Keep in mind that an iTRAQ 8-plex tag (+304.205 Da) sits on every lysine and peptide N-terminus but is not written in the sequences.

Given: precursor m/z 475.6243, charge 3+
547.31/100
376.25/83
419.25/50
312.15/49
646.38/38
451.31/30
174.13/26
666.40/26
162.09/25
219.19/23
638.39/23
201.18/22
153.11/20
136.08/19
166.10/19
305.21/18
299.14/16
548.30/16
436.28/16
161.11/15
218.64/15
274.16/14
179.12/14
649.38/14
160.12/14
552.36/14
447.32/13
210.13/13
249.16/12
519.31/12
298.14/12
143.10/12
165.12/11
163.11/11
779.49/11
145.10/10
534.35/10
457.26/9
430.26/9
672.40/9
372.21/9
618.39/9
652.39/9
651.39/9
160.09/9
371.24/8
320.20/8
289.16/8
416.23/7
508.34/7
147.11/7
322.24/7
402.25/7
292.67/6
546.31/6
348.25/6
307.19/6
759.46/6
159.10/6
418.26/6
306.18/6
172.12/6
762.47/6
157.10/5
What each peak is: 451.31 is y1 +K | 552.36 is y2 +T | 666.40 is y3 +N | 779.49 is y4 +L | 419.25 is b1 +N | 547.31 is b2 +Q | 646.38 is b3 +V | 759.46 is b4 +L | 534.35 is y2-H2O | 649.38 is y3-NH3 | 762.47 is y4-NH3 | 519.31 is a2 | 618.39 is a3 | 305.21 is cleaved tag
Candidate peptides:
* NQVLNTK (99%)
Elemental formula: C48[13C]14H109N17[15N]2O18; Error: -6.8 ppm; Intensity explained: 33%; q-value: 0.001; Protein match: Complement component C7 (C7, Q29RQ1); Residues: 153-159; Species: Bos taurus; Observed mass: 1423.851 Da

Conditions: Sample: Bos taurus. Experimental condition: material: serum; extract: abundant protein depletion (ProteoMiner), tryptic peptides. Proteins were cut into peptides with trypsin. Acquisition details: instrument LTQ Orbitrap, fragmentation HCD.